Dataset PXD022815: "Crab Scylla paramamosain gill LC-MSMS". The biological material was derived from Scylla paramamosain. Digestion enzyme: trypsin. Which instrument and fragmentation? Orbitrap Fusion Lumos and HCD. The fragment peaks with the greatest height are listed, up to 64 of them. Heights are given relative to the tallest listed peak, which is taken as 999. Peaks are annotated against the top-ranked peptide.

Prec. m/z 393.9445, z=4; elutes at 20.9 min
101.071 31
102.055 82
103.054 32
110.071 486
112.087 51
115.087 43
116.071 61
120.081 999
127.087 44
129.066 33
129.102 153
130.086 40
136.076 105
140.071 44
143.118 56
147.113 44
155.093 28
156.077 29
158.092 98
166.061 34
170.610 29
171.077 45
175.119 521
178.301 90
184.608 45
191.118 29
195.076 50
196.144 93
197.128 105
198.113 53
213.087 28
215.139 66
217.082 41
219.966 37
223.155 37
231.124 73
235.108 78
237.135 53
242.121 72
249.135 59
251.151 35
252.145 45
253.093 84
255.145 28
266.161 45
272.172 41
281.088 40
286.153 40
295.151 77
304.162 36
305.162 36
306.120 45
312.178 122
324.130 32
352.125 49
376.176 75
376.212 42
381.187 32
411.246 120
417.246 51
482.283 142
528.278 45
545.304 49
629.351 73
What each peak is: 175.12 is y1 +R | 312.18 is y2 +H | 411.25 is y3 +V | 482.28 is y4 +A | 629.35 is y5 +F | 266.16 is b2 +KH | 381.19 is b3 +D | 158.09 is y1-NH3 | 295.15 is y2-NH3 | 249.14 is b2-NH3 | 217.08 is int TD | 237.14 is int VH | 253.09 is int HD | 324.13 is int HDA | 102.06 is imm(E) | 110.07 is imm(H) | 112.09 is imm(R-NH3) | 120.08 is imm(F)
Candidate peptides:
1. KHDAFETDFAVHR, probability 0.99
Modified residues: none; Chemical formula: C70H101N21O21; Calculated monoisotopic mass: 1571.7481 Da; Intensity explained: 57%; Cleavages seen: 7 of 12; Protein: Spectrin alpha chain (O3P69_001268, A0AAW0UPI8); Taxon: Scylla paramamosain; Precursor neutral mass: 1571.749 Da; Residues the ladder does not order: K1-H2, A4-D8